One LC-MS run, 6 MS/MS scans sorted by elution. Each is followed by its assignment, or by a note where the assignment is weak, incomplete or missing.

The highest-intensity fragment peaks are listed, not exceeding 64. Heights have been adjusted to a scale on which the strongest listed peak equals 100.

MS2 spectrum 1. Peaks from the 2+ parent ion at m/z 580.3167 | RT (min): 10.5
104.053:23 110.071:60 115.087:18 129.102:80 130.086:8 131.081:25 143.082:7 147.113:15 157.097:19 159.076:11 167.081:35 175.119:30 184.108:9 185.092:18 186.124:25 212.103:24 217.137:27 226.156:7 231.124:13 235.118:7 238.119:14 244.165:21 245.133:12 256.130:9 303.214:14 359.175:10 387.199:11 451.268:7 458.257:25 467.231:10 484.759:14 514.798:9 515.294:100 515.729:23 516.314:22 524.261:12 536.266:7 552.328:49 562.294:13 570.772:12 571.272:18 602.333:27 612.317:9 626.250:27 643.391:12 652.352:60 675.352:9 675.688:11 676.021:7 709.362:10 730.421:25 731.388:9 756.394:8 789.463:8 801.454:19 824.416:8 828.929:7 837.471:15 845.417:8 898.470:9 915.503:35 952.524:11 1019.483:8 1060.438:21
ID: MLNASKGPSVR
Probability: 0.99
Next best: none
Elemental formula: C48H86N16O15S
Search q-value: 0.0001
Source protein: tRNA uridine 5-carboxymethylaminomethyl modification enzyme MnmG (mnmG, B2UQB0)
Protein's organism: Akkermansia muciniphila
Observed mass: 1158.619 Da
Fragment annotation:
515.294,y5
915.503,y9
175.119,y1
217.137,a2
730.421,y7
458.257,y9(2+)
104.053,immonium M
801.454,y8
643.391,y6
245.133,b2
359.175,b3
898.470,y9-NH3
514.798,y10(2+)

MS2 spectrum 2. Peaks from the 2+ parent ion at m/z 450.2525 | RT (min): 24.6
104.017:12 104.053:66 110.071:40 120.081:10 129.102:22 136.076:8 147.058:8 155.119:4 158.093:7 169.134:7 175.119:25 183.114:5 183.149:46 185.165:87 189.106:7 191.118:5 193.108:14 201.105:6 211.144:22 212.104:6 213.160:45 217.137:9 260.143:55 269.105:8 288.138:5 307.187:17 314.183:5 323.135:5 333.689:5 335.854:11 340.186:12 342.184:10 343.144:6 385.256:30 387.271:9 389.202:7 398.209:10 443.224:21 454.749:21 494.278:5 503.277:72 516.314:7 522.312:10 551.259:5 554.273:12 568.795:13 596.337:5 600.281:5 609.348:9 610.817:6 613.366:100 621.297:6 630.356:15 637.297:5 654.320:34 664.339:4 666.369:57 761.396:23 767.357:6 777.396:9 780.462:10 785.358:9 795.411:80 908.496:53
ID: QGTPLDLR
Probability: 0.70
Next best: GIDPEVIR with an M+1 precursor, probability 0.10
Observed mass: 898.490 Da
Fragment annotation (first sequence):
613.366,y5
175.119,y1
307.187,y5(2+)
516.314,y4
158.093,a2
596.337,y5-NH3

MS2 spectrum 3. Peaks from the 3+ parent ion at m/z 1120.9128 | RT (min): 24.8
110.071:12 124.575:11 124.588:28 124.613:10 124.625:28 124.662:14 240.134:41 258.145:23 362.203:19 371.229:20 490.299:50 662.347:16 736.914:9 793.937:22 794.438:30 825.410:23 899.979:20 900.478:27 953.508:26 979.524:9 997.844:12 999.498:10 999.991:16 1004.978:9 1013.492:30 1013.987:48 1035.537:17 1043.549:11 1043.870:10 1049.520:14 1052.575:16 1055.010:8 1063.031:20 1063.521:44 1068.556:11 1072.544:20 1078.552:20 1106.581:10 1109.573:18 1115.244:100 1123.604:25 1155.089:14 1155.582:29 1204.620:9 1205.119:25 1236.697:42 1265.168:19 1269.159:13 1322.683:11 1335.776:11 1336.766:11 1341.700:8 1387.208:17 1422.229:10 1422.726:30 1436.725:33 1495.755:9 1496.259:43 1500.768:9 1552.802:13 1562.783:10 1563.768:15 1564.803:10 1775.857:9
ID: ASVIFAEDTSRLNGTPDNHVLAVKYGDKGASK
Probability: 0.90
Next best: none
Elemental formula: C146H234N42O49
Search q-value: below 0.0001
Source protein: Verru_Chthon cassette protein A (Amuc_0172, B2ULX2)
Protein's organism: Akkermansia muciniphila
Observed mass: 3359.717 Da
Fragment annotation:
1115.244,parent-NH3(3+)
490.299,y5
1013.987,b19(2+) iso1
1236.697,y12
240.134,b3-H2O
1013.492,b19(2+)
794.438,y15(2+) iso1
1422.726,y27(2+) iso1
1155.582,b22(2+) iso1
900.478,y17(2+) iso1
953.508,y9
1123.604,y11
825.410,y8
258.145,b3
793.937,y15(2+)
1063.031,b20(2+)
899.979,y17(2+)
371.229,b4
362.203,y4
1035.537,y10-NH3
1052.575,y10
662.347,y7
1155.089,b22(2+)
110.071,immonium H
1335.776,y13
1562.783,b15
1422.229,y27(2+)
1106.581,y11-NH3
1004.978,b19-NH3(2+)
1495.755,y28(2+)
736.914,y14(2+)
1204.620,b23(2+)

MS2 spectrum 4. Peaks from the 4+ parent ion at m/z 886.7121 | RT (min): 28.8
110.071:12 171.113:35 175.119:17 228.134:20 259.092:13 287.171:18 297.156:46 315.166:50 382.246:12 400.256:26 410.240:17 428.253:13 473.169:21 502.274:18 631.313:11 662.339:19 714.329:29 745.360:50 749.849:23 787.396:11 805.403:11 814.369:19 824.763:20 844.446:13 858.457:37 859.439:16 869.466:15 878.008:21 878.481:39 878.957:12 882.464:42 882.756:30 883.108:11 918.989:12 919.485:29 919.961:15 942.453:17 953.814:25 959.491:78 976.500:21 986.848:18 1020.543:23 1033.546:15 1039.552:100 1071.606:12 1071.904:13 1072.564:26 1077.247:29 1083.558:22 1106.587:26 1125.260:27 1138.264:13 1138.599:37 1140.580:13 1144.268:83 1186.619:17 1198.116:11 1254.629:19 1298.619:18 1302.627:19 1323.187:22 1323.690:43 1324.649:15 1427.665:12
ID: IGGSIGTVTLHNDIVDSQKVADHNITINEAQQR
Probability: 0.99
Next best: none
Elemental formula: C149H247N47O53
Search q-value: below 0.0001
Source protein: Membrane protein insertase YidC (yidC, B2URJ4)
Protein's organism: Akkermansia muciniphila
Observed mass: 3542.819 Da
Fragment annotation:
1144.268,y32(3+)
959.491,y8
745.360,y6
315.166,b4
297.156,b4-H2O
1323.690,y11
882.464,parent-NH3(4+)
858.457,y7
171.113,b2
1125.260,y31(3+)
1072.564,y9
400.256,a5
953.814,y25(3+)
1083.558,y19(2+)
976.500,y17(2+)
228.134,b3
824.763,b24(3+)
1254.629,y22(2+)
662.339,y11(2+)
287.171,a4
986.848,y26(3+)
502.274,y4
410.240,b5-H2O
942.453,y8-NH3
175.119,y1
1186.619,y10
428.253,b5
110.071,immonium H
631.313,y5

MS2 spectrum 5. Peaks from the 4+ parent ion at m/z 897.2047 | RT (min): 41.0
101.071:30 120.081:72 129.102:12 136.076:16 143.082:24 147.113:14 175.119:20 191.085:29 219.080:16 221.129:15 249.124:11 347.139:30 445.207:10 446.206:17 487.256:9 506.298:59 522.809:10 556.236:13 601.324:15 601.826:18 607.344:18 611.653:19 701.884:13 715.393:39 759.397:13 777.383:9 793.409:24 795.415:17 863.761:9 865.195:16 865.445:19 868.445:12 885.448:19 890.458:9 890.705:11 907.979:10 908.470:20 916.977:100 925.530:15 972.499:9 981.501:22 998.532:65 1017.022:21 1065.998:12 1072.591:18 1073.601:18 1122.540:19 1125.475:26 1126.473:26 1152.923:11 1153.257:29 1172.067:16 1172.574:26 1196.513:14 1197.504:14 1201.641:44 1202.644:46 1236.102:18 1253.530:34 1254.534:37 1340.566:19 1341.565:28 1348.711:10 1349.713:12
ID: TFATVDHIIPTDNQAEPFADATADAMIRELRR
Probability: 0.90
Next best: none
Elemental formula: C155H245N45O51S
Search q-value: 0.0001
Source protein: 3-isopropylmalate dehydratase large subunit (leuC, B2UPW8)
Protein's organism: Akkermansia muciniphila
Observed mass: 3584.790 Da
Fragment annotation:
916.977,y16(2+)
120.081,immonium F
998.532,b9
101.071,immonium Q
981.501,y17(2+)
1017.022,y18(2+)
908.470,y16-NH3(2+)
175.119,y1
885.448,b8
611.653,y16(3+)
221.129,a2
556.236,int(PTDNQ)
701.884,y12(2+)
759.397,y13(2+)
868.445,y15(2+)
249.124,b2
445.207,int(AEPF)
522.809,y8(2+)
907.979,y16-H2O(2+)
972.499,y17-H2O(2+)
777.383,b14(2+)

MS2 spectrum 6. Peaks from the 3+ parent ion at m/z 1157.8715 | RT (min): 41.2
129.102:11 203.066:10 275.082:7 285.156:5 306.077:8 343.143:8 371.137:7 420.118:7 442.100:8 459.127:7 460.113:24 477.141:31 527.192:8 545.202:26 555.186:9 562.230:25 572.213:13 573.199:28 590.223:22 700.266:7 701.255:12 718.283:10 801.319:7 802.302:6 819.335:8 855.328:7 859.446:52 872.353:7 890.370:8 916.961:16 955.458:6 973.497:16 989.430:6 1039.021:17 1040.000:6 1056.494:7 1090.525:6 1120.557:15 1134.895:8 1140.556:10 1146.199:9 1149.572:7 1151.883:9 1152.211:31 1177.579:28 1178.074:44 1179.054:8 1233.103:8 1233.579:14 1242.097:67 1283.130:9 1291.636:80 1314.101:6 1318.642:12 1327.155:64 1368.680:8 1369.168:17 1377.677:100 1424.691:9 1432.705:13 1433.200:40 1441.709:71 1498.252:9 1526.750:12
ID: SDCNGLQTAVENYMLDNGRVPVAWSSREMTK
Probability: 0.99
Next best: none
Elemental formula: C145H231N43O50S3
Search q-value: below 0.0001
Source protein: Prepilin-type N-terminal cleavage/methylation domain-containing protein (Amuc_0745, B2UQ46)
Protein's organism: Akkermansia muciniphila
Observed mass: 3470.593 Da
Fragment annotation:
1377.677,y24(2+)
1291.636,y11
1441.709,y25(2+)
1242.097,y21(2+)
1327.155,y23(2+)
859.446,y15(2+)
1178.074,y20(2+) iso1
1433.200,y25-NH3(2+)
477.141,b5
1152.211,parent-NH3(3+)
573.199,b6-NH3
1177.579,y20(2+)
562.230,a6
460.113,b5-NH3
590.223,b6
1369.168,y24-NH3(2+)
1039.021,y18(2+)
973.497,y17(2+)
916.961,y16(2+)
1120.557,y19(2+)
1233.579,y21-NH3(2+)
1432.705,y25-H2O(2+)
572.213,b6-H2O
1526.750,y27(2+)
1318.642,y23-NH3(2+)
701.255,b7-NH3
129.102,y1-H2O
718.283,b7
203.066,b2
1283.130,y22-NH3(2+)
1151.883,parent-H2O(3+)
1498.252,y26(2+)
306.077,b3
1368.680,y24-H2O(2+)
819.335,b8
890.370,b9
1233.103,y21-H2O(2+)
700.266,b7-H2O
420.118,b4
459.127,b5-H2O
275.082,int(CNG)
872.353,b9-H2O
801.319,b8-H2O
1090.525,y29(3+)
989.430,b10
802.302,b8-NH3
285.156,int(NGL)

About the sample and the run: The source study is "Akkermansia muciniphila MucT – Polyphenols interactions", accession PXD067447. Taxonomy: Akkermansia muciniphila ATCC BAA-835. The sample: strain: MucT (ATCC BAA-835); material: cells; medium: basal medium; treatment: vehicle control; time: 21 h. The peptides result from digestion with trypsin. The measurements used Orbitrap Exploris 480 as the mass spectrometer and HCD for fragmentation.